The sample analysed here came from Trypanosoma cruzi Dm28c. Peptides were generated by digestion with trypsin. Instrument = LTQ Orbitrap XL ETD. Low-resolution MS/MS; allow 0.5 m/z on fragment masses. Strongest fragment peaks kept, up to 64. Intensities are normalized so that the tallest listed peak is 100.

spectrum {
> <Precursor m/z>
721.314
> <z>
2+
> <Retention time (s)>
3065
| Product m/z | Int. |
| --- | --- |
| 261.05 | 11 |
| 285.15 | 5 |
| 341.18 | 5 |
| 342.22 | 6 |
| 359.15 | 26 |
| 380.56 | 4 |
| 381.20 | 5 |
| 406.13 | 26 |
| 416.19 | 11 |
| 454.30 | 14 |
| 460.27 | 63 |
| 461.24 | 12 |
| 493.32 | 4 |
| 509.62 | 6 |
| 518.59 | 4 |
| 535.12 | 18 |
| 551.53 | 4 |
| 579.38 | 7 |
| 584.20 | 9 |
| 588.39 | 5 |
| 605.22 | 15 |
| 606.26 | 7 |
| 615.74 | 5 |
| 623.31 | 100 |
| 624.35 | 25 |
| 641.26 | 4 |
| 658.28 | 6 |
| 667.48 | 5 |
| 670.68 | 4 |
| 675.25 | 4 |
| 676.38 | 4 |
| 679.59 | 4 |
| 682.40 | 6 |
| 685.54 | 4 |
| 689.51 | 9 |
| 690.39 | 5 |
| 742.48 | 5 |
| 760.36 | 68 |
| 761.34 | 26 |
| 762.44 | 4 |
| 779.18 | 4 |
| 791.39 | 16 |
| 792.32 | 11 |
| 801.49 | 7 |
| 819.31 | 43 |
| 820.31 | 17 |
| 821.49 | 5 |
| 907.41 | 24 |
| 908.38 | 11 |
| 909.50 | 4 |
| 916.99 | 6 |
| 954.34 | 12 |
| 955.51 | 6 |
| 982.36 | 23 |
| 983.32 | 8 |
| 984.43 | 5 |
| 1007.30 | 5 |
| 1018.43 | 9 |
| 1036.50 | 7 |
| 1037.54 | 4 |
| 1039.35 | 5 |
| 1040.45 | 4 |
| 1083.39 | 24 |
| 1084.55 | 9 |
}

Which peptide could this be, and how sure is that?
(pyro)-QYMEFHYTPSR
Est. probability: 0.99

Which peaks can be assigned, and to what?
- 341.18: y3-H2O
- 342.22: y3-NH3
- 359.15: y3
- 406.13: b3
- 454.30: y7++
- 460.27: y4
- 461.24: y4 13C
- 535.12: b4
- 584.20: y9++
- 605.22: y5-H2O
- 623.31: y5
- 624.35: y5 13C
- 760.36: y6
- 761.34: y6 13C
- 819.31: b6
- 820.31: b6 13C
- 907.41: y7
- 908.38: y7 13C
- 954.34: a7
- 982.36: b7
- 983.32: b7 13C
- 1018.43: y8-H2O
- 1036.50: y8
- 1037.54: y8 13C
- 1083.39: b8
- 1084.55: b8 13C

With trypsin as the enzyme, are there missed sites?
No missed cleavages.

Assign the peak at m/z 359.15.
The peak at m/z 359.15 is assigned to y3, which represents the last 3 residues (PSR), charge 1+.